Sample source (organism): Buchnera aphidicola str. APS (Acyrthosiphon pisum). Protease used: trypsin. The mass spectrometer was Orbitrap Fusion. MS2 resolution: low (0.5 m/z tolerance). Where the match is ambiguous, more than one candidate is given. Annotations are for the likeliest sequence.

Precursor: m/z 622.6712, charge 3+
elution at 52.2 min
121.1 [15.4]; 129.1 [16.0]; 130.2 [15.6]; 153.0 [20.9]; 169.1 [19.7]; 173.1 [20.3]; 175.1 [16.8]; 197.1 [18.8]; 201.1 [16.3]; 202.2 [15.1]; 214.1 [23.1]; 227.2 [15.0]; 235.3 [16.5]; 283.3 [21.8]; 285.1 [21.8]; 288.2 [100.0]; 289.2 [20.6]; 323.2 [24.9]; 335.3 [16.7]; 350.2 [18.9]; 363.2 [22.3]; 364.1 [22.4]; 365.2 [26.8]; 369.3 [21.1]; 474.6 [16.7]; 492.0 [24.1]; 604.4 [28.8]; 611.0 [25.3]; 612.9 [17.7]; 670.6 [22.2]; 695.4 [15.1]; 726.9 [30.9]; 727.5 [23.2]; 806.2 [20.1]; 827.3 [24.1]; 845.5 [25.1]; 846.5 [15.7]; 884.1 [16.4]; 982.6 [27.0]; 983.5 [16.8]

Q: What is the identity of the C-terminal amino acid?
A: R, that is, arginine.

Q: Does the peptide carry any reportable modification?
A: No, none to report.

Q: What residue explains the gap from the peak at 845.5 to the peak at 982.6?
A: The peaks are 137.1 apart, matching histidine (H) with residue mass 137.1.

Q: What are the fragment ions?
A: 175.1 = y1 +R, 288.2 = y2 +I, 845.5 = y7, 982.6 = y8 +H, 492.0 = y8 2+, 612.9 = y10 2+ +EI, 670.6 = y11 2+ +D, 726.9 = y12 2+ +I, 884.1 = y15 2+ +NSL, 214.1 = b2 +VN, 197.1 = b2-NH3, 983.5 = y8 iso1

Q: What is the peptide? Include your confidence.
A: VNSLIDEIHDLTIDIR
Match confidence: 0.99

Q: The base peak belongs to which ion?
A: m/z 288.2 is due to y2, that is, the last 2 residues (IR), charge 1+.

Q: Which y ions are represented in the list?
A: y1, y2, y7, y8, y10, y11, y12 and y15.

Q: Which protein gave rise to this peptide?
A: Flagellar hook-associated protein 1 (flgK, P57428), residues 164 to 179.